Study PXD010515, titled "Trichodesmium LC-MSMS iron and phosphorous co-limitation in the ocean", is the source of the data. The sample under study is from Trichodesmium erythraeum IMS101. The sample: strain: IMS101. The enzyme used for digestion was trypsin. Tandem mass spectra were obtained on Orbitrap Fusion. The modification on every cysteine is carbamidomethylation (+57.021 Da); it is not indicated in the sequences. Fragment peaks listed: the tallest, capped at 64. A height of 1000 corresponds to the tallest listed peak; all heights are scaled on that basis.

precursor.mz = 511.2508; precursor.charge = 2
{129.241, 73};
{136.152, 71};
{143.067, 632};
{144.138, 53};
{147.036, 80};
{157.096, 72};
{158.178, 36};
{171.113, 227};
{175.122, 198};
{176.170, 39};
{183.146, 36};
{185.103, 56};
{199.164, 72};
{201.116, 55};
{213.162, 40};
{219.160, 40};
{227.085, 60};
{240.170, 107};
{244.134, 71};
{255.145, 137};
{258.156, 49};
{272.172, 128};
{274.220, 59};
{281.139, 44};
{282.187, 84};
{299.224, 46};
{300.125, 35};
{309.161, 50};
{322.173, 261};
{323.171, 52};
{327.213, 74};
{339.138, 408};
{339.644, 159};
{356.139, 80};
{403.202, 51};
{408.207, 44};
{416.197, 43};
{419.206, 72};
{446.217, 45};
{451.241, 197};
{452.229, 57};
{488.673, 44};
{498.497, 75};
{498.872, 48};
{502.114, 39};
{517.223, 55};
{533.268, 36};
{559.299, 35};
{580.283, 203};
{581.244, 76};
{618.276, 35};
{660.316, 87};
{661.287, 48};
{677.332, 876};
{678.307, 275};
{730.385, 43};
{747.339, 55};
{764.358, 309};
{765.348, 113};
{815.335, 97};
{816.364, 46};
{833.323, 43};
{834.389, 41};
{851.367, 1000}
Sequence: GLSSPEEFR (confident)
Modifications: none
Chemical formula: C44H68N12O16
Theoretical neutral mass: 1020.4876 Da
Precursor error: -0.6 ppm
Share of listed intensity explained: 41%
Bond coverage: 6 of 8
Order not fixed by the main ion series: G1-L2, E7-F8
Fragment annotation:
851.367: y7
677.332: y5
764.358: y6
171.113: b2
580.283: y4
175.122: y1
451.241: y3
660.316: y5-NH3
747.339: y6-NH3
258.156: b3
834.389: y7-NH3